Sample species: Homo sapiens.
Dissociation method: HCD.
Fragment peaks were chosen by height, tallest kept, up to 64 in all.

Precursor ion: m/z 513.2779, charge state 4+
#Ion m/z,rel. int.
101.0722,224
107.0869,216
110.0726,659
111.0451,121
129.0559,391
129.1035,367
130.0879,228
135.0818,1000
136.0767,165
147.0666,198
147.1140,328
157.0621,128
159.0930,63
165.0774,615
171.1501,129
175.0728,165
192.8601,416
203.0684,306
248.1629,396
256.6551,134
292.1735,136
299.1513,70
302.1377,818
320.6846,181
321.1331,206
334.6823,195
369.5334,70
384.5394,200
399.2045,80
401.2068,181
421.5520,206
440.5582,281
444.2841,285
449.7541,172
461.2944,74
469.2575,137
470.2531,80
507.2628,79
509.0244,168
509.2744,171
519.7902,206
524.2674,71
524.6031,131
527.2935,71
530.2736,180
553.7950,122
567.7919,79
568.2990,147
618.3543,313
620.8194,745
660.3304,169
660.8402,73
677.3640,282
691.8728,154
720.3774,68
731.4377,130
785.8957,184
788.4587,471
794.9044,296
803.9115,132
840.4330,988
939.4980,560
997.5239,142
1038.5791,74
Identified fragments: 840.4330 [y6], 302.1377 [internal SDV], 620.8194 [y10++], 939.4980 [y7], 129.1035 [y1-H2O], 147.1140 [y1], 677.3640 [y5], 130.0879 [y1-NH3], 519.7902 [y8++], 401.2068 [internal SDVV], 509.2744 [p-NH3++++ isotope], 660.3304 [y5-NH3], 509.0244 [p-NH3++++], 136.0767 [imm Y], 568.2990 [b4-NH3], 470.2531 [y7++], 461.2944 [y3], 1038.5791 [y8], 159.0930 [imm W]
Candidate peptides:
  (ac)-C(cam)LRIPKSDVVYTDWKK | probable, 90%
Formula: C93H148N24O26S; Calculated monoisotopic mass: 2049.0717 Da; Mass error: +5.2 ppm; Matched intensity: 37%; Bond coverage: 7 of 15; From protein: Alpha-1-acid glycoprotein 1 (ORM1, P02763); Location: 165-180; Organism: Homo sapiens; Observed mass: 2049.082 Da; Order not fixed by the main ion series: C1-K6, S7-D8, T12-D13, W14-K15